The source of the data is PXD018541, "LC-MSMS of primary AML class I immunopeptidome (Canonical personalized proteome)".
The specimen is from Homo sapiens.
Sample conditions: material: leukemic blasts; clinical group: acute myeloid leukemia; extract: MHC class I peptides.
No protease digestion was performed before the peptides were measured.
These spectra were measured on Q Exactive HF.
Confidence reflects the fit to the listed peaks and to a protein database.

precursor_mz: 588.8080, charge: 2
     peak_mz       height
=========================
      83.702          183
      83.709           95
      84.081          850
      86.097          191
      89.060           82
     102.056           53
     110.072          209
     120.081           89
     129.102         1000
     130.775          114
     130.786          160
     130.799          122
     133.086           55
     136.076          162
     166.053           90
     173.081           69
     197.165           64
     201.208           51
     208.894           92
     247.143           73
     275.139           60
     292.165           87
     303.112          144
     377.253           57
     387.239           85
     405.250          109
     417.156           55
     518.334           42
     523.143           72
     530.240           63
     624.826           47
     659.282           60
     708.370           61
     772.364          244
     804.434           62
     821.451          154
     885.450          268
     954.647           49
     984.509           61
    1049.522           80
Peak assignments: {"166.053": "y1 +M(+15.99)", "303.112": "y2 +H", "417.156": "y3 +N", "530.240": "y4 +L", "659.282": "y5 +E", "772.364": "y6 +I", "885.450": "y7 +I", "292.165": "b2 +KY", "405.250": "b3 +I", "518.334": "b4 +I", "708.370": "y6-CH4SO", "821.451": "y7-CH4SO", "984.509": "y8-CH4SO", "275.139": "b2-NH3", "387.239": "b3-H2O", "377.253": "a3", "84.081": "imm K-NH3", "86.097": "imm L/I", "102.056": "imm E", "110.072": "imm H", "136.076": "imm Y"}
Putative peptide: KYIIELNHM(+15.99) (prob. 99%)
PTMs: oxidation on M9
Monoisotopic mass: 1175.6009 Da
Matched intensity: 55%
Backbone bonds with an ion: 7 of 8
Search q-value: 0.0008
Source protein: Protein yippee-like 3 (YPEL3, P61236)
Species: Homo sapiens
Residues the ladder does not order: K1-Y2